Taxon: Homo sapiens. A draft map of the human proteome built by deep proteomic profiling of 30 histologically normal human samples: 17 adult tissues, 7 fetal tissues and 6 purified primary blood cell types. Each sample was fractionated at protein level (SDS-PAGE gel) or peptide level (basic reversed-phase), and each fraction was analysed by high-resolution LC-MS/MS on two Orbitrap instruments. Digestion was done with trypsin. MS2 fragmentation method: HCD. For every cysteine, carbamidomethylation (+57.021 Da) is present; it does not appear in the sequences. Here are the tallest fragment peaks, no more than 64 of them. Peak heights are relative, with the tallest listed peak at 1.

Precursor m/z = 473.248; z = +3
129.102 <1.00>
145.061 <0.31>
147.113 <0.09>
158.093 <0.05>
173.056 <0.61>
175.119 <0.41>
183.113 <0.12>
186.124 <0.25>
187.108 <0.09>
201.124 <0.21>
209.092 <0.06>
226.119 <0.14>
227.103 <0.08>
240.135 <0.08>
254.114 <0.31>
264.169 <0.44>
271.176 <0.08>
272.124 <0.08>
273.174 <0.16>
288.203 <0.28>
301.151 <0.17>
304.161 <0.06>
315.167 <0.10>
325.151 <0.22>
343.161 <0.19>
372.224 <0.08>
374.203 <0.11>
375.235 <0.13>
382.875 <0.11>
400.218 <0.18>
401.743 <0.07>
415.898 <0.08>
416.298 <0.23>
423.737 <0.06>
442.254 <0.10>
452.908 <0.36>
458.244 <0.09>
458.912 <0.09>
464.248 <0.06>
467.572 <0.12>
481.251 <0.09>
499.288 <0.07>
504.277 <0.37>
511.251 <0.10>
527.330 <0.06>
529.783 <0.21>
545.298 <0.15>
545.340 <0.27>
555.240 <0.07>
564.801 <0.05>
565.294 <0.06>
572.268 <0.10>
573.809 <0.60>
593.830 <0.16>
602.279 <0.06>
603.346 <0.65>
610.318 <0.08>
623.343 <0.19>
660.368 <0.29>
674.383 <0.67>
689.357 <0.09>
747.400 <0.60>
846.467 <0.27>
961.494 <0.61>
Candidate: [Carbamyl]-EVGKDVSDEKLR
Match probability: 0.99
Taxon: Homo sapiens | Measured neutral mass: 1416.722 Da | Order taken from the database: none
Assignments:
129.102 <1.00> unknown
145.061 <0.31> a1
147.113 <0.09> unknown
158.093 <0.05> y1-NH3
173.056 <0.61> b1
175.119 <0.41> y1
183.113 <0.12> unknown
186.124 <0.25> int. GK
187.108 <0.09> int. VS
201.124 <0.21> unknown
209.092 <0.06> unknown
226.119 <0.14> unknown
227.103 <0.08> unknown
240.135 <0.08> unknown
254.114 <0.31> b2-H2O
264.169 <0.44> y4-H2O 2+
271.176 <0.08> y2-NH3
272.124 <0.08> b2
273.174 <0.16> y4 2+
288.203 <0.28> y2
301.151 <0.17> a3
304.161 <0.06> unknown
315.167 <0.10> unknown
325.151 <0.22> unknown
343.161 <0.19> unknown
372.224 <0.08> unknown
374.203 <0.11> y6 2+
375.235 <0.13> unknown
382.875 <0.11> y10 3+
400.218 <0.18> int. VGKD
401.743 <0.07> unknown
415.898 <0.08> y11 3+
416.298 <0.23> y3
423.737 <0.06> y7 2+
442.254 <0.10> unknown
452.908 <0.36> unknown
458.244 <0.09> unknown
458.912 <0.09> unknown
464.248 <0.06> unknown
467.572 <0.12> prec-NH3 3+
481.251 <0.09> y8 2+
499.288 <0.07> unknown
504.277 <0.37> unknown
511.251 <0.10> unknown
527.330 <0.06> y4-H2O
529.783 <0.21> unknown
545.298 <0.15> y9 2+
545.340 <0.27> y4
555.240 <0.07> b5-NH3
564.801 <0.05> y10-H2O 2+
565.294 <0.06> y10-NH3 2+
572.268 <0.10> b5
573.809 <0.60> y10 2+
593.830 <0.16> unknown
602.279 <0.06> unknown
603.346 <0.65> unknown
610.318 <0.08> unknown
623.343 <0.19> y11 2+
660.368 <0.29> y5
674.383 <0.67> unknown
689.357 <0.09> unknown
747.400 <0.60> y6
846.467 <0.27> y7
961.494 <0.61> y8